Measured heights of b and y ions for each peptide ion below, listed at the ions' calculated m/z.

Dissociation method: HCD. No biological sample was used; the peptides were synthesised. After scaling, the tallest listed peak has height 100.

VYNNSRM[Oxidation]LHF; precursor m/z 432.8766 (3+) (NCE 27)
166.086	28	y1
263.139	4	b2
303.145	11	y2
460.724	4	y7++
517.745	58	y8++
599.277	100	y9++
806.398	3	y6
920.441	2	y7

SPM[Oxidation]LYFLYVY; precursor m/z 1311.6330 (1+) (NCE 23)
445.212	5	b4
608.275	18	b5
755.343	25	b6
868.427	46	b7
1031.491	70	b8
1130.559	100	b9

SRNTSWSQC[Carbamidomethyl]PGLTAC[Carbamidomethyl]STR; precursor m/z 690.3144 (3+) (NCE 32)
175.119	4	y1
276.167	1	y2
363.199	3	y3
366.675	4	b6++
410.191	3	b7++
433.213	1	y8++
459.231	4	b4
474.220	5	b8++
481.740	34	y9++
523.229	9	y4
546.263	11	b5
554.235	13	b9++
561.755	9	y10++
594.266	17	y5
631.273	1	b11++
695.314	43	y6
732.342	19	b6
808.398	9	y7
819.374	14	b7
865.420	20	y8
947.433	32	b8
962.472	100	y9
1107.464	19	b9
1122.503	11	y10
1261.538	1	b11

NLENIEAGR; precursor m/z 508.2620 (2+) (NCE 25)
175.119	1	y1
228.134	46	b2
232.140	5	y2
273.156	1	y5++
303.178	10	y3
330.177	1	y6++
357.177	17	b3
394.698	2	y7++
432.220	31	y4
451.241	8	y8++
471.220	6	b4
545.304	15	y5
584.304	6	b5
659.347	50	y6
713.346	1	b6
784.384	1	b7
788.390	100	y7
901.474	2	y8

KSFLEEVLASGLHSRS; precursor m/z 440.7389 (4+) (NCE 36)
106.050	7	y1
216.134	3	b2
243.625	21	y4++
262.151	5	y2
300.167	8	y5++
303.168	1	b5++
309.838	3	y9+++
328.677	23	y6++
349.183	23	y3
363.203	15	b3
367.690	2	b6++
372.193	78	y7++
407.712	100	y8++
464.254	70	y9++
476.287	25	b4
486.242	43	y4
513.788	7	y10++
578.309	2	y11++
599.326	7	y5
605.329	20	b5
642.831	1	y12++
656.347	23	y6
706.383	4	b13++
734.372	36	b6
743.379	45	y7
814.417	26	y8
816.423	5	y15++
833.440	10	b7
927.501	4	y9

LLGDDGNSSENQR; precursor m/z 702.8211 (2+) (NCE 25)
175.119	18	y1
227.175	52	b2
284.197	10	b3
303.178	9	y2
399.224	17	b4
417.220	18	y3
514.251	16	b5
546.263	13	y4
589.737	60	y11++
633.295	30	y5
646.279	59	y12++
685.315	35	b7
720.327	36	y6
834.370	11	y7
891.391	32	y8
1006.418	35	y9
1121.445	14	y10
1178.467	100	y11

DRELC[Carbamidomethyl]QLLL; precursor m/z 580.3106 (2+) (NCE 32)
132.102	19	y1
245.186	24	y2
337.650	18	b5++
401.679	20	b6++
458.221	13	b7++
514.262	22	b4
674.293	26	b5
802.351	97	b6
915.435	100	b7
1028.519	17	b8

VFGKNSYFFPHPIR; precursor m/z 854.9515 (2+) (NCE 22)
175.119	30	y1
385.256	78	y3
522.315	18	y4
546.303	31	b5
619.367	86	y5
703.372	25	y11++
731.883	100	y12++
766.436	63	y6
796.399	25	b7
805.417	66	y13++
913.504	60	y7
943.467	23	b8
1076.568	21	y8
1090.536	45	b9
1163.600	31	y9
1277.643	51	y10
1324.647	48	b11

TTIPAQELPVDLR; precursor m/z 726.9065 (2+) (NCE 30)
175.119	11	y1
203.103	15	b2
288.203	50	y2
316.187	1	b3
403.230	3	y3
485.272	4	y8++
569.317	100	y10++
599.351	41	y5
625.859	16	y11++
712.435	13	y6
841.478	15	y7
969.536	11	y8
1040.573	10	y9
1137.626	51	y10

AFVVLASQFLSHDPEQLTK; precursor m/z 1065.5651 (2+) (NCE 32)
147.113	10	y1
219.113	58	b2
248.160	23	y2
318.181	100	b3
361.245	16	y3
417.250	49	b4
489.303	13	y4
530.334	25	b5
601.371	13	b6
715.398	100	y6
765.383	9	y13++
830.425	21	y7
857.444	7	y15++
906.978	9	y16++
963.530	5	b9
967.484	15	y8
1054.516	34	y9
1167.600	24	y10
1314.669	15	y11
1415.732	23	b13
1442.727	9	y12
1529.759	30	y13
1600.797	19	y14
1713.881	13	y15

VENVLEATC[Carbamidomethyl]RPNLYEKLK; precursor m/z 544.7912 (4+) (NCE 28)
147.113	32	y1
229.118	45	b2
260.197	7	y2
343.161	31	b3
442.230	30	b4
474.590	6	y11+++
498.270	10	y12+++
517.334	8	y4
555.314	10	b5
578.978	6	y14+++
612.001	3	y15+++
660.858	35	y10++
677.351	4	b17+++
680.398	16	y5
684.356	8	b6
692.338	5	b12++
693.030	4	y17+++
711.382	58	y11++
746.901	100	y12++
811.422	93	y13++
830.412	3	b14++
867.964	69	y14++
917.498	16	y15++

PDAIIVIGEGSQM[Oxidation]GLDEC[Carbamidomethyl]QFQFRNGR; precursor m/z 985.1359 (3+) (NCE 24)
175.119	2	y1
213.087	21	b2
284.124	78	b3
397.208	100	b4
510.292	67	b5
606.788	2	y9++
609.361	77	b6
671.309	9	y10++
722.445	25	b7
728.823	2	y11++
779.466	6	b8
813.876	4	y13++
887.393	4	y14++
908.509	7	b9
951.423	3	y15++
994.939	5	y16++
1023.449	26	y17++
1087.971	13	y18++
1116.481	71	y19++
1173.024	52	y20++
1222.558	49	y21++
1279.100	33	y22++
1304.612	3	b23++
1327.656	2	b13
1335.642	4	y23++
1341.612	7	y10
1371.160	3	y24++

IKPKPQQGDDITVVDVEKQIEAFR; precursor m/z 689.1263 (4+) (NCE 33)
175.119	9	y1
242.186	31	b2
322.187	4	y2
382.208	3	y6++
393.224	15	y3
441.242	1	b12+++
446.256	11	y7++
467.334	1	b4
496.780	1	b9++
510.777	4	y8++
522.267	12	y4
554.293	5	b10++
560.311	11	y9++
610.835	1	b11++
617.825	10	y10++
635.351	14	y5
645.334	1	y17+++
661.359	5	b12++
667.359	18	y11++
692.445	1	b6
710.893	1	b13++
716.893	8	y12++
730.706	1	y19+++
760.428	1	b14++
763.057	67	y20+++
763.410	100	y6
767.417	18	y13++
805.755	10	y21+++
817.941	1	b15++
823.959	5	y14++
838.106	56	y22+++
880.805	4	y23+++
881.473	11	y15++
891.505	12	y7
938.986	3	y16++
967.497	11	y17++
1020.547	11	y8
1031.526	9	y18++
1095.556	2	y19++
1107.579	2	b10
1119.616	5	y9
1144.082	33	y20++
1220.663	1	b11
1234.643	12	y10
1321.711	1	b12
1333.711	9	y11
1432.779	2	y12
1533.827	2	y13